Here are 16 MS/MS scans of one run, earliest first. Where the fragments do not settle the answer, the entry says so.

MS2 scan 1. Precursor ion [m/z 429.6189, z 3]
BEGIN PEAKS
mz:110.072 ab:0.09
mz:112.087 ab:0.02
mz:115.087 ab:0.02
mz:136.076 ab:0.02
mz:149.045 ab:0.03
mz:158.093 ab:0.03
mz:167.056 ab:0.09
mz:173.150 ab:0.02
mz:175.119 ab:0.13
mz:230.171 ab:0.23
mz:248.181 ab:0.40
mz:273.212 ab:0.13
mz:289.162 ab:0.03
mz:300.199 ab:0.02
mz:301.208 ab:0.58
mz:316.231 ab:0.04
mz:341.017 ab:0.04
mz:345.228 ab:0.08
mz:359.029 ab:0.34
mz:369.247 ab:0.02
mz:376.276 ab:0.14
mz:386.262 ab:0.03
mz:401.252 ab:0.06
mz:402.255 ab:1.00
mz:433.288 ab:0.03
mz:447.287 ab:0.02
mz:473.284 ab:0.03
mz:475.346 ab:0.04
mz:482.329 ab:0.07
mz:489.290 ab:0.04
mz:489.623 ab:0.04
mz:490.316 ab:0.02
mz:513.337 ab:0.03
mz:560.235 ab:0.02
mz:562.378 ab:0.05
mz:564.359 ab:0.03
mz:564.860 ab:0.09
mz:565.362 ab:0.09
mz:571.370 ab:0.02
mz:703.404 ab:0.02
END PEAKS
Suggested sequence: (+229.16)-RLPQSVK(+229.16) as its M+1 isotope - weak
Precursor neutral mass: 1285.835 Da (M+1 peak)
Matched peaks: y1 = 376.28, y2 = 475.35, y3 = 562.38, b2-NH3 = 482.33, immonium R-NH3 = 112.09, whole tag = 230.17

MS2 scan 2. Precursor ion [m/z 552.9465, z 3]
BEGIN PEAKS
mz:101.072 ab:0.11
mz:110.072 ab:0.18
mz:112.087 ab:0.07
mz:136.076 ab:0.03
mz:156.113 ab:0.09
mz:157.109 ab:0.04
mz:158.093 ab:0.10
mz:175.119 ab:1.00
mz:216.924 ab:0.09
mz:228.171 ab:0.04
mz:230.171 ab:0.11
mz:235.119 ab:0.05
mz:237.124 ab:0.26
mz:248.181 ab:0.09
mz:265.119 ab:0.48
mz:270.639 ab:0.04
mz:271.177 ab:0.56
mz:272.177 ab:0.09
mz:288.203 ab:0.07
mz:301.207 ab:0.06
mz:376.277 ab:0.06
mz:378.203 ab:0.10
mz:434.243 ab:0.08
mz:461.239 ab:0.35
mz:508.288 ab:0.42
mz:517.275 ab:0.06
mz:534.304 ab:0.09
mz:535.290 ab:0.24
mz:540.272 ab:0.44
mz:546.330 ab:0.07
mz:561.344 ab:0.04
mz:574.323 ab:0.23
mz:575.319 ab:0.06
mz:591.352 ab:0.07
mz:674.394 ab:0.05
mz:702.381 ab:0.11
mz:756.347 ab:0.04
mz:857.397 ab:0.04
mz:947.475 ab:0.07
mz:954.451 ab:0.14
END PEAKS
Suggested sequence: (+229.16)-AC(+57.02)LQPTTDPHMR as its M+1 isotope - very strong
Modified residues: a TMT 6/10/11-plex tag on the N-terminus and carbamidomethylation on C2
Formula: C66[13C]4H115N20[15N]O21S2
Matched intensity: 50%
Protein's organism: Rattus norvegicus
Precursor neutral mass: 1655.818 Da (M+1 peak)
Order not fixed by the main ion series: T7-D8, P9-M11
Matched peaks: y1 = 175.12, y4 = 540.27, y4²⁺ = 270.64, y6 = 756.35, y7 = 857.40, y8 = 954.45, b1 = 301.21, b2 = 461.24, b3 = 574.32, b4 = 702.38, y1-H2O = 157.11, y1-NH3 = 158.09, a3 = 546.33, PH internal = 235.12, immonium Q = 101.07, immonium H = 110.07, immonium R-NH3 = 112.09, whole tag = 230.17

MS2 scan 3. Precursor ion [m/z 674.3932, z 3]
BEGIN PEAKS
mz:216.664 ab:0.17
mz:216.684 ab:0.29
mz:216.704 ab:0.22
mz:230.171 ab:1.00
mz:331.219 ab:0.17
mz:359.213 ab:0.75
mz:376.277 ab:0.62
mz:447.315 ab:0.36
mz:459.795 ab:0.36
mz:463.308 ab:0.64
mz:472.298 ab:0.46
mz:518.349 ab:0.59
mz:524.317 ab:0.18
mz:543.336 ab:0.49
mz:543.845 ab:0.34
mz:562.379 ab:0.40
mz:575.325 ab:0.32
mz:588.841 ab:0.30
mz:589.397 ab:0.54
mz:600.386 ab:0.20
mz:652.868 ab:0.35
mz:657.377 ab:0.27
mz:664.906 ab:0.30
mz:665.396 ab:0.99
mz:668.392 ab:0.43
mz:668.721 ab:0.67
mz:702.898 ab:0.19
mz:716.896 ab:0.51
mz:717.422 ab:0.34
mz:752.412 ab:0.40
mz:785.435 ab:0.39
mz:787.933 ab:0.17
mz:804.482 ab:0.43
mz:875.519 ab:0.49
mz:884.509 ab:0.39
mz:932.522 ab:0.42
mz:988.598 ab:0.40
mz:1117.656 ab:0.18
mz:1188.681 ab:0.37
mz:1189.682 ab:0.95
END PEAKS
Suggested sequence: (+229.16)-K(+229.16)LW(+31.99)EEQQAAAK(+229.16) - strong
Modified residues: a TMT 6/10/11-plex tag on the N-terminus, a TMT 6/10/11-plex tag on K1, dioxidation on W3 and a TMT 6/10/11-plex tag on K11
Formula: C82[13C]12H152N19[15N]3O26
Matched intensity: 35%
Protein's organism: Rattus norvegicus
Precursor neutral mass: 2020.158 Da
Order not fixed by the main ion series: K1-W3
Matched peaks: y1 = 376.28, y2 = 447.32, y3 = 518.35, b3²⁺ = 459.80, b4²⁺ = 524.32, b5²⁺ = 588.84, b6²⁺ = 652.87, b7²⁺ = 716.90, b8²⁺ = 752.41, b9²⁺ = 787.93, prec-H2O³⁺ = 668.39, prec-NH3³⁺ = 668.72, whole tag = 230.17

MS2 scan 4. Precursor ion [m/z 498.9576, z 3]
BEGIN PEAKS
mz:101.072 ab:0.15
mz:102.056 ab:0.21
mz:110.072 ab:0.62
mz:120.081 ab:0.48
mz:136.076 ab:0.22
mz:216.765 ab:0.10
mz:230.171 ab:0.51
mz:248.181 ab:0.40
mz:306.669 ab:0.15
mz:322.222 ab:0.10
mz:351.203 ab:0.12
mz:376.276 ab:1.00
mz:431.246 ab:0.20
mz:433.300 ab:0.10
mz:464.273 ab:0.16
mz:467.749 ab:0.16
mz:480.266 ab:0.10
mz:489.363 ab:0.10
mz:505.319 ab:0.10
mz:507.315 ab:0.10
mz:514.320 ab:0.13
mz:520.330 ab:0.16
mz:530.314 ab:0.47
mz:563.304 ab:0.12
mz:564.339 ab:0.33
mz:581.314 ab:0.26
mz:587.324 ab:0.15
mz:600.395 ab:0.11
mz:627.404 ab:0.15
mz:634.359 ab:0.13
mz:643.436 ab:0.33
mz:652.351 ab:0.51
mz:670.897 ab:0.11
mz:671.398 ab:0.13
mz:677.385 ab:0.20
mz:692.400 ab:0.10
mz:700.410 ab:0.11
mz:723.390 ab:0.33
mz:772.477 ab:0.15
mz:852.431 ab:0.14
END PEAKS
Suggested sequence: (+229.16)-SYTAAEAT(-18.01)LK(+229.16) - strong
Modified residues: a TMT 6/10/11-plex tag on the N-terminus, dehydration on T8 and a TMT 6/10/11-plex tag on K10
Formula: C62[13C]8H113N13[15N]2O20
Matched intensity: 44%
Protein's organism: Rattus norvegicus
Precursor neutral mass: 1493.851 Da
Order not fixed by the main ion series: S1-Y2, A7-T8
Matched peaks: y1 = 376.28, y2 = 489.36, y4 = 643.44, y4²⁺ = 322.22, y5 = 772.48, b2 = 480.27, b3 = 581.31, b4 = 652.35, b5 = 723.39, b6 = 852.43, b3-H2O = 563.30, immonium E = 102.06, immonium Y = 136.08, whole tag = 230.17

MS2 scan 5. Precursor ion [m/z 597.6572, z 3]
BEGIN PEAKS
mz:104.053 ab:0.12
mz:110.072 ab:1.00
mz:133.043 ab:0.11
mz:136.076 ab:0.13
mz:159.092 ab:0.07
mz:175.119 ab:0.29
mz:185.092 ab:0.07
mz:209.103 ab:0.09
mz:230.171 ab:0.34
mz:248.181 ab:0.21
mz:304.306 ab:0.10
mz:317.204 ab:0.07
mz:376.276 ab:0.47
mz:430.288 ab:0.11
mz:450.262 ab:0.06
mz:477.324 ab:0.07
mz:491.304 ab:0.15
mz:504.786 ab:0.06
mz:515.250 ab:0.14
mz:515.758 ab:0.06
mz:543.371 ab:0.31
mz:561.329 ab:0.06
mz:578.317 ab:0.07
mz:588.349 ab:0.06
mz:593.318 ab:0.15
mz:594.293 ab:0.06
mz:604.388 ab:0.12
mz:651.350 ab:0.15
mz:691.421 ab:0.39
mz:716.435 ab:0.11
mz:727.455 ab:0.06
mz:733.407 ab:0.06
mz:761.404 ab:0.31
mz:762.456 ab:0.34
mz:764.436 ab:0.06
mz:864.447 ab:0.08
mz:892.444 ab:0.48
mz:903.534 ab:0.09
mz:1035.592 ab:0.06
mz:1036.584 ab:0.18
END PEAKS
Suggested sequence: (+229.16)-DFTPAMHASLDK(+229.16) - very strong
Modified residues: a TMT 6/10/11-plex tag on the N-terminus and a TMT 6/10/11-plex tag on K12
Formula: C74[13C]8H129N17[15N]2O23S
Matched intensity: 62%
Precursor neutral mass: 1789.950 Da
Order not fixed by the main ion series: D1-T3, P4-A5
Matched peaks: y1 = 376.28, y2 = 491.30, y3 = 604.39, y4 = 691.42, y5 = 762.46, y6²⁺ = 450.26, b3 = 593.32, b5 = 761.40, b6 = 892.44, b9²⁺ = 594.29, a1 = 317.20, a5 = 733.41, a6 = 864.45, HA internal = 209.10, immonium M = 104.05, immonium H = 110.07, whole tag = 230.17

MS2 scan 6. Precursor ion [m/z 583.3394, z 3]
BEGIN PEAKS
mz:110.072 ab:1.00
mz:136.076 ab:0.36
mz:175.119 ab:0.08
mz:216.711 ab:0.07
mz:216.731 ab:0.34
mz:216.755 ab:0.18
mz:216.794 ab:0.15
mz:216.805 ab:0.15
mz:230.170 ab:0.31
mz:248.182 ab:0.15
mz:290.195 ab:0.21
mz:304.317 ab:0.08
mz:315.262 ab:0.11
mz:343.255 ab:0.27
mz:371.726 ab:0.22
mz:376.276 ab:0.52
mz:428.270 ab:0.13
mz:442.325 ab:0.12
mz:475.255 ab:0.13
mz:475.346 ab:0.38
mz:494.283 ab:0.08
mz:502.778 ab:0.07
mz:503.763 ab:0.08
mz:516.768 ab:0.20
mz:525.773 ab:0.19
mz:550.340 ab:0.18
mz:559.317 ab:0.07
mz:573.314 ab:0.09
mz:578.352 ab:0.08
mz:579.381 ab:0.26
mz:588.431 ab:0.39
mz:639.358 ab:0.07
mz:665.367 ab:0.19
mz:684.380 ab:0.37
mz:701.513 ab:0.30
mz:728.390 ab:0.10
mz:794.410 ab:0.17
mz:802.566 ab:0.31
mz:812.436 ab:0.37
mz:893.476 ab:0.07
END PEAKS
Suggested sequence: (+229.16)-IVHYLVEN(+0.98)SSK(+229.16) - very strong
Modified residues: a TMT 6/10/11-plex tag on the N-terminus, deamidation on N8 and a TMT 6/10/11-plex tag on K11
Formula: C74[13C]8H132N16[15N]2O23
Matched intensity: 48%
Precursor neutral mass: 1746.996 Da
Order not fixed by the main ion series: none
Matched peaks: y1 = 376.28, y3 = 550.34, y4 = 665.37, y5 = 794.41, y6 = 893.48, b1 = 343.26, b2 = 442.33, b3 = 579.38, b3²⁺ = 290.20, b4²⁺ = 371.73, b5²⁺ = 428.27, a1 = 315.26, immonium H = 110.07, immonium Y = 136.08, whole tag = 230.17

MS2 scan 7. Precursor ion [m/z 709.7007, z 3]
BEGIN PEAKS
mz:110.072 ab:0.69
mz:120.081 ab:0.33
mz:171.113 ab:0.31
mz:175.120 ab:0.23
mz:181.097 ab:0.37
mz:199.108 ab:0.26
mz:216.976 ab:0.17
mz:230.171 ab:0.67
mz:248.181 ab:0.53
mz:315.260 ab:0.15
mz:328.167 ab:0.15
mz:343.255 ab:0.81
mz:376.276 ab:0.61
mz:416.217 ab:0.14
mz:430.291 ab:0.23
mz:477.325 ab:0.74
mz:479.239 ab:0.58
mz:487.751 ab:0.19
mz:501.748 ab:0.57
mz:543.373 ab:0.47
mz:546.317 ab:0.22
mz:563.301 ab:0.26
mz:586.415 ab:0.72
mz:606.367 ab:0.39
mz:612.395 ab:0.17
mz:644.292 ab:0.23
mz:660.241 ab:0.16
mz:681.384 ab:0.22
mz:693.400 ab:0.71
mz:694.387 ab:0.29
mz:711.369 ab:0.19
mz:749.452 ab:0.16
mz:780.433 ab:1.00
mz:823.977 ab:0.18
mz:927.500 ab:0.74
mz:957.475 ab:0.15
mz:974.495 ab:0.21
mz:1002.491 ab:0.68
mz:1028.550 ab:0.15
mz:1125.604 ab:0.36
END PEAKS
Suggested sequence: (+229.16)-ISLC(+47.98)HGNPTFSSETK(+229.16) - strong
Modified residues: a TMT 6/10/11-plex tag on the N-terminus, trioxidation on C4 and a TMT 6/10/11-plex tag on K15
Formula: C85[13C]8H149N21[15N]2O31S
Matched intensity: 70%
Precursor neutral mass: 2126.080 Da
Order not fixed by the main ion series: C4-H5, G6-N7
Matched peaks: y1 = 376.28, y2 = 477.33, y3 = 606.37, y4 = 693.40, y5 = 780.43, y6 = 927.50, y7 = 1028.55, y8 = 1125.60, y8²⁺ = 563.30, b1 = 343.26, b2 = 430.29, b3 = 543.37, b5²⁺ = 416.22, b7 = 1002.49, b7²⁺ = 501.75, a1 = 315.26, a7 = 974.50, PT-CO internal = 171.11, PT-H2O internal = 181.10, PT internal = 199.11, immonium H = 110.07, immonium F = 120.08, whole tag = 230.17

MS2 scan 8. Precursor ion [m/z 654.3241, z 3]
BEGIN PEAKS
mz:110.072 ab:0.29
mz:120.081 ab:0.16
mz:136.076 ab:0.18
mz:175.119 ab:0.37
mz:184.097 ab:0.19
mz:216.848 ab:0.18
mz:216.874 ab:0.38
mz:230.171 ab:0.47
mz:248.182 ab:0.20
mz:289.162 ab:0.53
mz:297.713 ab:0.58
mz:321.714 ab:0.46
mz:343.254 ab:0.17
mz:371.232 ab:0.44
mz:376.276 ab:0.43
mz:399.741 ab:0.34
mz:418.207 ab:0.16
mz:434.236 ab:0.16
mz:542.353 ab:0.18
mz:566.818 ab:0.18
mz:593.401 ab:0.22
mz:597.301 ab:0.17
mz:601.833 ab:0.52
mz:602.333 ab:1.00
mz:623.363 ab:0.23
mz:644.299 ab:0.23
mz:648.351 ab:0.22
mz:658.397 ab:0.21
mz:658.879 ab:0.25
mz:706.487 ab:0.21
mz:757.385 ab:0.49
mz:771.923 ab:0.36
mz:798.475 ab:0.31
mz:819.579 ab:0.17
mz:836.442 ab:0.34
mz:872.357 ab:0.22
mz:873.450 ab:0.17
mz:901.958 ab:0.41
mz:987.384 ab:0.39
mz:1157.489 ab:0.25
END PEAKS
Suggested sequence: (+229.16)-LLMMAGIEDC(+57.02)YTSAR as its M+1 isotope - weak
Precursor neutral mass: 1959.950 Da (M+1 peak)
Matched peaks: y1 = 175.12, y4 = 434.24, y5 = 597.30, y7 = 872.36, b1 = 343.25, immonium Y = 136.08, whole tag = 230.17

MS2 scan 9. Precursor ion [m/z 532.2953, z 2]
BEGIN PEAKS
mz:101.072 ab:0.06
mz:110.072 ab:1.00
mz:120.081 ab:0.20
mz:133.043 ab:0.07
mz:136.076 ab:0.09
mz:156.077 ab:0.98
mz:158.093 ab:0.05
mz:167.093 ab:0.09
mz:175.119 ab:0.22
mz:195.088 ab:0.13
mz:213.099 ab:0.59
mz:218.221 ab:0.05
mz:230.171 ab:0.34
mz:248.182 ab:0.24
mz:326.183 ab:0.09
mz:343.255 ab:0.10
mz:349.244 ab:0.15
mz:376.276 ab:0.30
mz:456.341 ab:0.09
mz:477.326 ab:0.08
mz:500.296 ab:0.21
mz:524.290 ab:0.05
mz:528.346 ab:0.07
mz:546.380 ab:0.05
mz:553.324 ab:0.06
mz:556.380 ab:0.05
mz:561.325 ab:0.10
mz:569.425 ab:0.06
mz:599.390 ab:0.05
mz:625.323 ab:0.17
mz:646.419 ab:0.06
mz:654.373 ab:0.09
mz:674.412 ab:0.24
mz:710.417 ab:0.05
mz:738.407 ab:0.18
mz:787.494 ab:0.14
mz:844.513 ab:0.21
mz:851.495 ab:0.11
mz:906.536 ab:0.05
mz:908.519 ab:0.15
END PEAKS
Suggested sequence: (+229.16)-FM(+15.99)TLLGH - strong
Modified residues: a TMT 6/10/11-plex tag on the N-terminus and oxidation on M2
Formula: C46[13C]4H79N10[15N]O12S
Matched intensity: 71%
Protein's organism: Rattus norvegicus
Precursor neutral mass: 1062.576 Da
Order not fixed by the main ion series: F1-T3
Matched peaks: y1 = 156.08, y2 = 213.10, y3 = 326.18, b3 = 625.32, b4 = 738.41, b5 = 851.50, b6 = 908.52, y2-H2O = 195.09, b3-CH4SO = 561.33, b4-CH4SO = 674.41, b5-CH4SO = 787.49, b6-CH4SO = 844.51, a1 = 349.24, a4 = 710.42, prec-CH4SO²⁺ = 500.30, immonium H = 110.07, immonium F = 120.08, whole tag = 230.17

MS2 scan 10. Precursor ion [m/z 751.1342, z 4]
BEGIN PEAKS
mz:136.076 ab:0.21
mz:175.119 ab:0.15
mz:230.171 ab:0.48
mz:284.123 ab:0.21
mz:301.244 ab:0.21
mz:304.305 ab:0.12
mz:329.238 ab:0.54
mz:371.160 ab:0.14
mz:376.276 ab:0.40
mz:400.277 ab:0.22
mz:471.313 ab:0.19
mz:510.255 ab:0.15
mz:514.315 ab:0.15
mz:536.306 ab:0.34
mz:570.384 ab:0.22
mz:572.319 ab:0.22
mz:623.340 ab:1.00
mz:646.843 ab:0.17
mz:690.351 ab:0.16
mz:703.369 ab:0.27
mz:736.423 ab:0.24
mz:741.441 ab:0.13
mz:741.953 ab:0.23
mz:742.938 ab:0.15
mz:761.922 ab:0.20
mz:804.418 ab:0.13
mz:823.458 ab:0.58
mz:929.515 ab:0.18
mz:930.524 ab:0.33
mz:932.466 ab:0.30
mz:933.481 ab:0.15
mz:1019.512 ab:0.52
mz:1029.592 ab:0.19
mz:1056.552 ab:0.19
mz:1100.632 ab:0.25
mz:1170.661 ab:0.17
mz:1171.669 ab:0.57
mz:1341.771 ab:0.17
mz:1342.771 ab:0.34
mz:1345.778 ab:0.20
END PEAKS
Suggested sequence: (+229.16)-DVQMTQSPSYLAASPGESVSISC(+57.02)K(+229.16) as its M+1 isotope - very strong
Modified residues: a TMT 6/10/11-plex tag on the N-terminus, carbamidomethylation on C23 and a TMT 6/10/11-plex tag on K24
Formula: C122[13C]8H212N30[15N]2O44S2
Matched intensity: 50%
Precursor neutral mass: 3000.508 Da (M+1 peak)
Order not fixed by the main ion series: D1-Q3, P8-A13, P15-V19
Matched peaks: y1 = 376.28, y2 = 536.31, y3 = 623.34, y4 = 736.42, y5 = 823.46, y10²⁺ = 646.84, y11²⁺ = 690.35, b3 = 572.32, b4 = 703.37, b5 = 804.42, b6 = 932.47, b7 = 1019.51, PGE internal = 284.12, SPGE internal = 371.16, immonium Y = 136.08, whole tag = 230.17

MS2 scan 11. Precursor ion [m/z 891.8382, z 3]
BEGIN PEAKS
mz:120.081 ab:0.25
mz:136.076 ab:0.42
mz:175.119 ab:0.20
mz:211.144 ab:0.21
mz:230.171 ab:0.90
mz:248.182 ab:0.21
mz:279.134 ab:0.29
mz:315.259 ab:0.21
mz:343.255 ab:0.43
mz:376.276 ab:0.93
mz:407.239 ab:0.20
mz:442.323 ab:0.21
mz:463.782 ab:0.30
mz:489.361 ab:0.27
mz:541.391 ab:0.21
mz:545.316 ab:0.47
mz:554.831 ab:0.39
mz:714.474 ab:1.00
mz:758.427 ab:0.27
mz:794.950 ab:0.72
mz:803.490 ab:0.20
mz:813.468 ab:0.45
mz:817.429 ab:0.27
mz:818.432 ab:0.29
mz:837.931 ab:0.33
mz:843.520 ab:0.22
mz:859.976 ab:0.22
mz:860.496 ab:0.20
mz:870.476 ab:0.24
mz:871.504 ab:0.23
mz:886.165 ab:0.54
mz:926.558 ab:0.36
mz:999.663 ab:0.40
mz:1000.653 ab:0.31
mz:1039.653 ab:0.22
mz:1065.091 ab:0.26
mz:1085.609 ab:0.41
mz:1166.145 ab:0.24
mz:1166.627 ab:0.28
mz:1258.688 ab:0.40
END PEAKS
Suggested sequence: no peptide assigned
Precursor neutral mass: 2672.493 Da

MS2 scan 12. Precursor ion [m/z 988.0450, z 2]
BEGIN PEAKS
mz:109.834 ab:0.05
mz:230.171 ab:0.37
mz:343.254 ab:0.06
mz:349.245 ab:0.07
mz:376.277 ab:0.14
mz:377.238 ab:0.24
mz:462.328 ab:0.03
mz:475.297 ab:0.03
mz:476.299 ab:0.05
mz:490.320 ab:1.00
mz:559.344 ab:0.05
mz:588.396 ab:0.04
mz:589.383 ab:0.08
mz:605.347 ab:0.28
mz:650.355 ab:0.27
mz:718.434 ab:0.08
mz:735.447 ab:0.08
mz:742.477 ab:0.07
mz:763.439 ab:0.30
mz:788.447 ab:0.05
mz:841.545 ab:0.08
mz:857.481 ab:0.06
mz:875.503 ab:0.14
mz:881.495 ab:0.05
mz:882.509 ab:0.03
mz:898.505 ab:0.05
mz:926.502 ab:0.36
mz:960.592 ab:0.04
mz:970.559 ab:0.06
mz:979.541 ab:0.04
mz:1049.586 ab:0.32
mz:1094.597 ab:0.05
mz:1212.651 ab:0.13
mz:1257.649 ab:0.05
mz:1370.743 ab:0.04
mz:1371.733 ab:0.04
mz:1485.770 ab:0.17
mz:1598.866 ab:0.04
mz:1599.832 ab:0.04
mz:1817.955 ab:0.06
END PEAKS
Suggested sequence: (+229.16)-FIC(+57.02)IYPAYLN(+0.98)NK(+229.16) - moderate; else (+229.16)-FIC(+57.02)IYPAYLNN(+0.98)K(+229.16) - very weak
Positional isomers that this scan does not fully resolve.
Precursor neutral mass: 1974.075 Da
Matched peaks, assuming the first: y1 = 376.28, y3 = 605.35, y4 = 718.43, y5 = 881.50, y7 = 1049.59, y8 = 1212.65, b1 = 377.24, b2 = 490.32, b3 = 650.36, b4 = 763.44, b5 = 926.50, b7 = 1094.60, b8 = 1257.65, b9 = 1370.74, b10 = 1485.77, a1 = 349.25, a2 = 462.33, a4 = 735.45, a5 = 898.51, prec-NH3²⁺ = 979.54, whole tag = 230.17

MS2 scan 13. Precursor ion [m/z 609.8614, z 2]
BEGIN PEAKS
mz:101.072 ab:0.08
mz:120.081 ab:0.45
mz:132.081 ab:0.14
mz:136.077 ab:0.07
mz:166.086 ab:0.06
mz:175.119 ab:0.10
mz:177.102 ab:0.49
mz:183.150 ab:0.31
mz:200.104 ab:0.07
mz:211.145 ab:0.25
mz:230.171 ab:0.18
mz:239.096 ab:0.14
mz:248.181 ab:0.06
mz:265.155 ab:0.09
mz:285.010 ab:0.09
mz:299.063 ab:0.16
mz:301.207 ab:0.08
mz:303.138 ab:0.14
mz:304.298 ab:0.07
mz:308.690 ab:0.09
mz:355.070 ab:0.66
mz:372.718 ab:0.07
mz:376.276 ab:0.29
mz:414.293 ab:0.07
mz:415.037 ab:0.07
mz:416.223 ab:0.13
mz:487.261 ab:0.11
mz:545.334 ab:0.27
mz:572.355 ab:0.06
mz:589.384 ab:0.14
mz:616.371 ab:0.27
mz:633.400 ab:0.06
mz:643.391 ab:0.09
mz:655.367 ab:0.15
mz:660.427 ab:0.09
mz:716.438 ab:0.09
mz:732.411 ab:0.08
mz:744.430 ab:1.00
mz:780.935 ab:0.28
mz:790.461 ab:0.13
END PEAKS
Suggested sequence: (+229.16)-AIMAQPLVF - very strong
Modified residues: a TMT 6/10/11-plex tag on the N-terminus
Formula: C55[13C]4H96N11[15N]O13S
Matched intensity: 37%
Precursor neutral mass: 1217.708 Da
Order not fixed by the main ion series: P6-L7
Matched peaks: y1 = 166.09, y2 = 265.16, b1 = 301.21, b2 = 414.29, b3 = 545.33, b4 = 616.37, b5 = 744.43, a5 = 716.44, immonium Q = 101.07, immonium F = 120.08, whole tag = 230.17

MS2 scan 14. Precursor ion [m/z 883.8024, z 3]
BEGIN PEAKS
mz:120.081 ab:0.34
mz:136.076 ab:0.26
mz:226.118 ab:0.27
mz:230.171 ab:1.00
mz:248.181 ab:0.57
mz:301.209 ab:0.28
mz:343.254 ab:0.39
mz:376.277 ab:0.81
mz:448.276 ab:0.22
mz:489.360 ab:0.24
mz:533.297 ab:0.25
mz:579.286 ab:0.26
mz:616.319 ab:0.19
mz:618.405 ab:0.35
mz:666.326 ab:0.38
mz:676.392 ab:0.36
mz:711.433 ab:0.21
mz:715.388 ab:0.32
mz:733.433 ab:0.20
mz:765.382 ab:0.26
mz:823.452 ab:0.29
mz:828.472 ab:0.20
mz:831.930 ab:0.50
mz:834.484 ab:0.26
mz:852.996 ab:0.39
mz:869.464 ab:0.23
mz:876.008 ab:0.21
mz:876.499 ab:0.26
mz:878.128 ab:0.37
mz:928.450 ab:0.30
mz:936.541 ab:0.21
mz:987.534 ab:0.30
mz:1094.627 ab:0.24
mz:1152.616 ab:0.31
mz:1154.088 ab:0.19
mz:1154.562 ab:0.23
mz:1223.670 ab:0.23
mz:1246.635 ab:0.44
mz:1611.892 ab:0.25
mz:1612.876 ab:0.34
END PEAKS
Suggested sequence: no reliable match
Precursor neutral mass: 2648.385 Da

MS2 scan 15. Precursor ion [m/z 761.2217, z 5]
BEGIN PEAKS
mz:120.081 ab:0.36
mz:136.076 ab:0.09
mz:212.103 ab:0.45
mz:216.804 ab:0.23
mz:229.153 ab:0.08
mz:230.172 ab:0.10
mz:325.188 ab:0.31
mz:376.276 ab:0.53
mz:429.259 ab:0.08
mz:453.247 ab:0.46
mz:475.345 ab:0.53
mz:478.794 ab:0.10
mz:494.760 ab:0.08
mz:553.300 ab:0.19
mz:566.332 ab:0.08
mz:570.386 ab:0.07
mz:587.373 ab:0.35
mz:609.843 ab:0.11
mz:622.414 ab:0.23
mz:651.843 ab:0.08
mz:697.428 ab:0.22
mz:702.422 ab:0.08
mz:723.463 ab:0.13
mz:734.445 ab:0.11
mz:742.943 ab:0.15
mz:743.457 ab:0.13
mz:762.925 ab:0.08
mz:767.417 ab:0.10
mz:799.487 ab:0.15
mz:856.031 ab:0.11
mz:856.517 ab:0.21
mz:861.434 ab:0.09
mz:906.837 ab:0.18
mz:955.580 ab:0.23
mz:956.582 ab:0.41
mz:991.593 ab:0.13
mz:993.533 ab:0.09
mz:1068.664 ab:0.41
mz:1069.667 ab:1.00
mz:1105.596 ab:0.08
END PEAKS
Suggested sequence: (+229.16)-NIILEEGK(+229.16)EILVGDVGQTVDDPYTTFVK(+229.16) with a sodium ion in place of a proton (+21.982 Da) (unlocalised) - weak
Precursor neutral mass: 3801.072 Da
Matched peaks: y1 = 376.28, y2 = 475.35, y3 = 622.41, y4 = 723.46, y13²⁺ = 861.43, b3 = 570.39, b9²⁺ = 742.94, b10²⁺ = 799.49, b11²⁺ = 856.03, b14²⁺ = 991.59, immonium F = 120.08, immonium Y = 136.08, whole tag = 230.17

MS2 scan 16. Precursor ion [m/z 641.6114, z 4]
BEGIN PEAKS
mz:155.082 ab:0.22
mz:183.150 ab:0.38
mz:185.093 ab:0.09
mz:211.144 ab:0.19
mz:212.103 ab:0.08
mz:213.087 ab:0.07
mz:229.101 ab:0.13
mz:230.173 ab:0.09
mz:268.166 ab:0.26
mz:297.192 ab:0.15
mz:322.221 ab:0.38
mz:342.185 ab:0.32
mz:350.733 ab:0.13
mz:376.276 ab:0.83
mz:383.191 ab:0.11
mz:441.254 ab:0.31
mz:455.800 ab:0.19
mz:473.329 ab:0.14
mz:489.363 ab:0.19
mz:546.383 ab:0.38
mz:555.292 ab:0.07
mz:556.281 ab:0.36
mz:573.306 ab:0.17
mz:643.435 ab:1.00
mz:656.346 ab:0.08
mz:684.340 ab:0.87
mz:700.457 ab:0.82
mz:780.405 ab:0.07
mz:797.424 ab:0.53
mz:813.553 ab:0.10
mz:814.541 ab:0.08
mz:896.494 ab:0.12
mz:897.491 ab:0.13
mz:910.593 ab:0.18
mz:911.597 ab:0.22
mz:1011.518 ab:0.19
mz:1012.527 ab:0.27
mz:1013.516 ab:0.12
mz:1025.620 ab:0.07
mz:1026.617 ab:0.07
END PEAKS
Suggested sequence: (+229.16)-VAVNEGC(+57.02)QPSRVHAQGPGLK(+229.16) as its M+1 isotope - moderate
Precursor neutral mass: 2562.416 Da (M+1 peak)
Matched peaks: y1 = 376.28, y2 = 489.36, y3 = 546.38, y4 = 643.44, y4²⁺ = 322.22, y5 = 700.46, y5²⁺ = 350.73, b13³⁺ = 555.29, GPG internal = 212.10, PGL internal = 268.17, whole tag = 230.17

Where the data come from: The sample comes from Rattus norvegicus. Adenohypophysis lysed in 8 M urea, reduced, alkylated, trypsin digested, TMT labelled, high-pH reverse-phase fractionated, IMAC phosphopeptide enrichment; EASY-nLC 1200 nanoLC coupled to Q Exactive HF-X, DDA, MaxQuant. Experimental condition: material: adenohypophysis; multiplexed conditions: negative control and GnRH (gonadorelin) treated. Enzymatic digestion was performed using trypsin. The fragments were produced by HCD.